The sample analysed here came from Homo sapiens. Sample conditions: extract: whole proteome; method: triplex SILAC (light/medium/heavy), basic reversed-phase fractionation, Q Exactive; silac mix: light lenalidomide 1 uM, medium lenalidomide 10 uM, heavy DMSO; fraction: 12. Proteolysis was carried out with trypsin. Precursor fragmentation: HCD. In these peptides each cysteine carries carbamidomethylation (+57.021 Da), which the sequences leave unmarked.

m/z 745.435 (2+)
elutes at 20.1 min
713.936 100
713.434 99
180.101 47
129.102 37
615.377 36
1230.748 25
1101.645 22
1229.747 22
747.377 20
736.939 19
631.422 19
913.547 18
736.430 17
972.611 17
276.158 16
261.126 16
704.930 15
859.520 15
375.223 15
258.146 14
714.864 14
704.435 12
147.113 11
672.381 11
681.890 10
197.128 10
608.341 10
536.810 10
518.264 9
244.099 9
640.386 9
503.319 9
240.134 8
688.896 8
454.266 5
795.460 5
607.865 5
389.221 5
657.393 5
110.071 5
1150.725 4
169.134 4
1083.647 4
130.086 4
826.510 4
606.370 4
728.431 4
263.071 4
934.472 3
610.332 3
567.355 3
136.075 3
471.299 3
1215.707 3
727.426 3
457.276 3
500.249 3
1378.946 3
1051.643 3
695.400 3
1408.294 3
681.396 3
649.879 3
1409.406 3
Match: LM(+15.99)KEILDKKVEK
Conf.: confident
Also possible: -
Formula: C66H120N16O20S
Share of listed intensity explained: 68%
Ion assignments: precursor-CH4SO^2+i = 713.936, precursor-CH4SO^2 = 713.434, y1-H2O = 129.102, y10^2 = 615.377, y10+i = 1230.748, y9 = 1101.645, y10 = 1229.747, y5 = 631.422, precursor-H2O^2 = 736.430, y8 = 972.611, y2 = 276.158, b2 = 261.126, y7 = 859.520, y3 = 375.223, y2-H2O = 258.146, y1 = 147.113, b11^2 = 672.381, b2-CH4SO = 197.128, b4 = 518.264, y4 = 503.319, y11^2 = 688.896, b4-CH4SO = 454.266, b7-CH4SO = 795.460, b10^2 = 607.865, b3 = 389.221, b10-CH4SO = 1150.725, y9-H2O = 1083.647, y1-NH3 = 130.086, y10-H2O^2 = 606.370, y6-H2O = 728.431, b4-H2O = 500.249